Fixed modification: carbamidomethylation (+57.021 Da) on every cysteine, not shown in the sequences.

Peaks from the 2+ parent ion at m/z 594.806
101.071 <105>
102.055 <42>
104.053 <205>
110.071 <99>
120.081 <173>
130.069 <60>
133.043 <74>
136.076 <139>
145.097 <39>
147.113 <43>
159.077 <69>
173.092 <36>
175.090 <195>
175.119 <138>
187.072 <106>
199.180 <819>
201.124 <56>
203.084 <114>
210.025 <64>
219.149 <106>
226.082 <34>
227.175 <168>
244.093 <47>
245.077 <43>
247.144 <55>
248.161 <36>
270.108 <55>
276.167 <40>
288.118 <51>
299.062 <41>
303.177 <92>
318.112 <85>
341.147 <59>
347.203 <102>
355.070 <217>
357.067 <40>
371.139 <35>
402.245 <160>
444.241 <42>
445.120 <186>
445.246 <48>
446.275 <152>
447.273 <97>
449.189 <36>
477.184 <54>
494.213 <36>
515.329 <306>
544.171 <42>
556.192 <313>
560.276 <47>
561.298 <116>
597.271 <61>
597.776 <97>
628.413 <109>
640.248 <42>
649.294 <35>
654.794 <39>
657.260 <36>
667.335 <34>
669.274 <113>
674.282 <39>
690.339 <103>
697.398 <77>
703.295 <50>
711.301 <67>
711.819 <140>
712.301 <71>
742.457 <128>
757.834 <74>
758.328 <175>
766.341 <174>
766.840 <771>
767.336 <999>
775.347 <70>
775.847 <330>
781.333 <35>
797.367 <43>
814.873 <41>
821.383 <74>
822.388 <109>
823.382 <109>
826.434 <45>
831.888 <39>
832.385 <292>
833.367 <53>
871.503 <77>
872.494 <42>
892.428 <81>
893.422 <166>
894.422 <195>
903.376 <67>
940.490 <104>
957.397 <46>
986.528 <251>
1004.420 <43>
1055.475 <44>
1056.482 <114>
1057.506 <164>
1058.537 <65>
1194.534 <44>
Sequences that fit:
* MADENIIVQR (confident)
Modifications: none; Elemental formula: C49H85N15O17S; Theoretical neutral mass: 1187.5969 Da; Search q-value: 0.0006; Neutral mass: 1187.597 Da; Cleavage: one end was not made by the enzyme; Residues the ladder does not order: M1-A2
Identified fragments:
175.119  y1
303.177  y2
402.245  y3
515.329  y4
628.413  y5
742.457  y6
871.503  y7
986.528  y8
203.084  b2
318.112  b3
674.282  b6
544.171  b5-NH3
657.260  b6-NH3
175.090  a2
101.071  imm Q
102.055  imm E
104.053  imm M

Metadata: The analysed material came from Rattus norvegicus. The study maps the proteome of the neuronal axon initial segment by proximity biotinylation in cultured rat hippocampal neurons. BirA* was fused to NF186, Ndel1 or Trim46 to target membrane, cytosolic and microtubule compartments, with a non-targeted mutant (NF186 lacking FIGQY) or a reversed fusion orientation as comparison. Biotinylated proteins were captured on streptavidin and quantified by spectral counts. Recorded for this sample: strain: Sprague-Dawley; material: primary hippocampal neurons; extract: streptavidin pull-down of biotinylated proteins. Proteins were proteolysed with trypsin. Fragment ions were generated by HCD.